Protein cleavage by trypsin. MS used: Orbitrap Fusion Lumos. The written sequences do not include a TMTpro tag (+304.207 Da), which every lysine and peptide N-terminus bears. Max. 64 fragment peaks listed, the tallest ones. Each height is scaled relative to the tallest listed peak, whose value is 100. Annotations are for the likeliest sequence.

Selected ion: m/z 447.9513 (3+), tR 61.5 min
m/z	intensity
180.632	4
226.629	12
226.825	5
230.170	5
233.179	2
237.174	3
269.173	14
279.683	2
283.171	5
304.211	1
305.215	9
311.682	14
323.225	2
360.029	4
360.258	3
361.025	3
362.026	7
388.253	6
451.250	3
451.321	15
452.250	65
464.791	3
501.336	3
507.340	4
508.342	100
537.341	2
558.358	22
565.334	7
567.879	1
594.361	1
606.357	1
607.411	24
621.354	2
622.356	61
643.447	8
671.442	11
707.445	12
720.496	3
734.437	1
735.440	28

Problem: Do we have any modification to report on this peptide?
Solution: Yes. What should be reported: oxidation on M1.

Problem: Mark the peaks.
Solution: 451.321 = y1 | 508.342 = y2 | 607.411 = y3 | 304.211 = y3^2 | 720.496 = y4 | 452.250 = b1 | 565.334 = b2 | 622.356 = b3 | 735.440 = b4 | 501.336 = b2-CH4SO | 558.358 = b3-CH4SO | 671.442 = b4-CH4SO | 537.341 = a2 | 594.361 = a3 | 707.445 = a4 | 305.215 = cleaved tag

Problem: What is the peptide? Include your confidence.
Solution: M[Oxidation]IGLVGK
P(correct): 99%

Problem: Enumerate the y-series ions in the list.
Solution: y1, y2, y3 and y4.

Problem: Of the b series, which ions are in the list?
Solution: b1, b2, b3 and b4.